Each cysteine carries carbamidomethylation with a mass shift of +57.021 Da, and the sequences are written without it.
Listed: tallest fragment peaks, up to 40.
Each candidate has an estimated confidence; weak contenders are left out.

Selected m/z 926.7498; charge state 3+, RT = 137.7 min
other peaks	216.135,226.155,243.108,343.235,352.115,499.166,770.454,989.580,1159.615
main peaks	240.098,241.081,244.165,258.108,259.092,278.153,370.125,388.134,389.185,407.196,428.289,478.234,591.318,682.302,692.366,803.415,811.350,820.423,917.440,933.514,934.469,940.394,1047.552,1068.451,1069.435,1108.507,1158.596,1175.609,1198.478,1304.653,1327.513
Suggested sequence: QPSKEEEEEEEEEQLNQTLAEMK selected as M+1 (high)
Modified residues: none
Backbone bonds with an ion: 10 of 22
Measured neutral mass: 2777.228 Da (M+1 peak)
Order taken from the database: Q1-E12, M22-K23
Annotation: int. SK 216.135, int. EQ-H2O 240.098, int. EE-H2O 241.081, int. NQ 243.108, int. EQ 258.108, int. EE 259.092, y2 278.153, int. EEE-H2O 370.125, int. EEE 388.134, y3-H2O 389.185, y3 407.196, y4 478.234, y5 591.318, b6-NH3 682.302, y6 692.366, b7-NH3 811.350, y7 820.423, y8-NH3 917.440, y8 934.469, b8-NH3 940.394, y9 1047.552, b9-H2O 1068.451, b9-NH3 1069.435, y10 1175.609, b10-NH3 1198.478, y11 1304.653, b11-NH3 1327.513

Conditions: Taxonomy: Homo sapiens. Sample details: material: cell line; strain: JHOS2. The peptides come from proteins digested with trypsin. Fragmentation used: HCD.